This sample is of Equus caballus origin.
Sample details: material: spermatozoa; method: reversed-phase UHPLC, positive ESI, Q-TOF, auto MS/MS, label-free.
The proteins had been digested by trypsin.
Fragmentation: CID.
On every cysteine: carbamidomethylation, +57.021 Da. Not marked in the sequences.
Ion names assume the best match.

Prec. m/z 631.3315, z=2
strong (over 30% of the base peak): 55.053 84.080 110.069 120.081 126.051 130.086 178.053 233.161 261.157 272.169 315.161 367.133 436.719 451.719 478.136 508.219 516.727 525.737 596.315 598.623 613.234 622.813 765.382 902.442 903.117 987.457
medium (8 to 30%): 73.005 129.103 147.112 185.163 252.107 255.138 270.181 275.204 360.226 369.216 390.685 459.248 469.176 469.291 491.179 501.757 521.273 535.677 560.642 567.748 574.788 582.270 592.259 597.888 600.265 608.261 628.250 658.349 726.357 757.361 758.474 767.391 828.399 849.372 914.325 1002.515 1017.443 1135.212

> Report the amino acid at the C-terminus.
Lysine [K].

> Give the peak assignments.
m/z 147.112: y1
m/z 275.204: y2
m/z 765.382: y6
m/z 902.442: y7
m/z 451.719: y7^2
m/z 574.788: y9^2
m/z 261.157: b2
m/z 360.226: b3
m/z 726.357: b6
m/z 987.457: b8
m/z 130.086: y1-17
m/z 233.161: a2
m/z 622.813: p-17^2
m/z 367.133: int HND
m/z 84.080: immonium K-17
m/z 110.069: immonium H
m/z 120.081: immonium F

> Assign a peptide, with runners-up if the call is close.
{"LFVHNDFNKK": "99%"}

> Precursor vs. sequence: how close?
Theory gives m/z 631.3380; the error is then -10.3 ppm.

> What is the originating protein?
tryptase (LOC100067932, F6UD89), residues 127 to 136.